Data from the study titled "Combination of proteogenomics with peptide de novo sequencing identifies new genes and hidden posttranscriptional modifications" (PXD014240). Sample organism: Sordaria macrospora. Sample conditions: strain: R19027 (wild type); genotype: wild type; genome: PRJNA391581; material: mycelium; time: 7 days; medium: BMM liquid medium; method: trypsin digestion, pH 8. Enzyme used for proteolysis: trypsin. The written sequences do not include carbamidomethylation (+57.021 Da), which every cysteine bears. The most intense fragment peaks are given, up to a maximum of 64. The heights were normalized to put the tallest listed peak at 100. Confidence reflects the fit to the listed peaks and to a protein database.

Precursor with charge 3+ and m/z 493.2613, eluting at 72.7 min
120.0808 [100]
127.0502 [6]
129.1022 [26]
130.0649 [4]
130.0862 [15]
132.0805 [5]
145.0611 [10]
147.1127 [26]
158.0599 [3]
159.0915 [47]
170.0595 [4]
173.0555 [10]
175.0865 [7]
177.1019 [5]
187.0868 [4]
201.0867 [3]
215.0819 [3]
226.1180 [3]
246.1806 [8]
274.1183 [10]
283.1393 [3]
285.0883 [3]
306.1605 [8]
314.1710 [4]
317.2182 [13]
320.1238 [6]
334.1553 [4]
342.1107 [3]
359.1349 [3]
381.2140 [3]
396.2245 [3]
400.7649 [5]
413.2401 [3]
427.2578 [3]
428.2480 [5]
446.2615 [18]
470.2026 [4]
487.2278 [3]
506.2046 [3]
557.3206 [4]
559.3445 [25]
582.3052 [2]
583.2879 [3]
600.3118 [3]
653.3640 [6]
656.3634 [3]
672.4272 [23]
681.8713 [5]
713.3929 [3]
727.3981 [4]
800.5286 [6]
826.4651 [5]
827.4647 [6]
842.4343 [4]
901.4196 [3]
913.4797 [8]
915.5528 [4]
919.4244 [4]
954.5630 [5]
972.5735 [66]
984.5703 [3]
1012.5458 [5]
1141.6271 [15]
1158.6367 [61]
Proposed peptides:
* DGFWGDKLLEAVK (confidence 0.99)
Chemical formula: C69H104N16O20 | Monoisotopic mass: 1476.7613 Da | Mass error: +0.5 ppm | Matched intensity: 81% | From protein: beta-glucosidase (SMACR_03290, A0A8S9A298) | Species: Sordaria macrospora | Precursor neutral mass: 1476.762 Da
What each peak is: 120.0808 is immonium F | 129.1022 is y1-18 | 130.0862 is y1-17 | 145.0611 is a2 | 147.1127 is y1 | 159.0915 is immonium W | 173.0555 is b2 | 201.0867 is int. EA | 246.1806 is y2 | 306.1605 is int. FW-28 | 314.1710 is int. LEA | 317.2182 is y3 | 320.1238 is b3 | 334.1553 is int. FW | 359.1349 is int. WGD | 400.7649 is y7^2 | 413.2401 is int. LEAV | 427.2578 is int. LLEA | 428.2480 is y4-18 | 446.2615 is y4 | 487.2278 is int. WGDK | 506.2046 is b4 | 559.3445 is y5 | 653.3640 is y11^2 | 672.4272 is y6 | 681.8713 is y12^2 | 800.5286 is y7 | 901.4196 is b8-18 | 915.5528 is y8 | 919.4244 is b8 | 954.5630 is y9-18 | 972.5735 is y9 | 1141.6271 is y10-17 | 1158.6367 is y10